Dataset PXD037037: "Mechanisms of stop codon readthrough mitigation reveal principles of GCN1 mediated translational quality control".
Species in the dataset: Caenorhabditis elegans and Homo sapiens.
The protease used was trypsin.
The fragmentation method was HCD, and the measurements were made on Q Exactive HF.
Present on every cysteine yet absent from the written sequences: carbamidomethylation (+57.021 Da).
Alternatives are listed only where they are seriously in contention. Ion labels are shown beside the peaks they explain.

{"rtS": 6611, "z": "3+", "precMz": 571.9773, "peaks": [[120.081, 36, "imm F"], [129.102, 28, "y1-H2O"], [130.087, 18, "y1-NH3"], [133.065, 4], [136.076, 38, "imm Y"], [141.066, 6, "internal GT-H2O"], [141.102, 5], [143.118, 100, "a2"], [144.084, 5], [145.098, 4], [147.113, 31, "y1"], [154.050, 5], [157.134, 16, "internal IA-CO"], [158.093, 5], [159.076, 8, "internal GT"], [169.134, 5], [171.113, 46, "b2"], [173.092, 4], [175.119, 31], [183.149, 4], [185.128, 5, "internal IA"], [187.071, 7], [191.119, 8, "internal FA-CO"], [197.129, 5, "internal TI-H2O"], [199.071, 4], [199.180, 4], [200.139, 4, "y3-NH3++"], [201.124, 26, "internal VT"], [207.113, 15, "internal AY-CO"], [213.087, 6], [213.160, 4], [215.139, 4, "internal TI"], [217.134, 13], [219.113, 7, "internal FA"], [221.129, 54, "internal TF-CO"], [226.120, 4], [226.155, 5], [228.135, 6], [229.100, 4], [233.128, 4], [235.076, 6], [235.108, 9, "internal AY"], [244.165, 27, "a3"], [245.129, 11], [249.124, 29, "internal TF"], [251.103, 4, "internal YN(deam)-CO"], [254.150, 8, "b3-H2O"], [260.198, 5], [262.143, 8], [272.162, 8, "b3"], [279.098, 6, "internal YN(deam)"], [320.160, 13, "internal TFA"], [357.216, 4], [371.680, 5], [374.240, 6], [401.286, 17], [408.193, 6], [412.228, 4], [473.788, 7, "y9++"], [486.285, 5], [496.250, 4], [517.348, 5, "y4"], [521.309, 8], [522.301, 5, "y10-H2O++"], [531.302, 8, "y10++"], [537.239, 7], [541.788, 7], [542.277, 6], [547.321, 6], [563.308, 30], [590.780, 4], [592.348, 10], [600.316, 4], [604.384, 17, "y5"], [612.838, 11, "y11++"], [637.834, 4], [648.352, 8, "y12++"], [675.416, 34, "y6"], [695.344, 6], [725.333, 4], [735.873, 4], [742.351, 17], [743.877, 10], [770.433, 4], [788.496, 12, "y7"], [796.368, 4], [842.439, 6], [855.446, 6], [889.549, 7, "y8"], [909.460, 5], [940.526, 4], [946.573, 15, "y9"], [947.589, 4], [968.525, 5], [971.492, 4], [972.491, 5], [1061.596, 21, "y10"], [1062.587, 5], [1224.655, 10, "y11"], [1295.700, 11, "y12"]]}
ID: AVTFAYN(deam)GTIASTLRK
Certainty: 99%
Modifications: deamidation on N7; Theoretical neutral mass: 1712.9097 Da; Precursor mass error: +0.2 ppm; Intensity explained: 65%; Backbone bonds with an ion: 12 of 15; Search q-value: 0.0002; Measured neutral mass: 1712.910 Da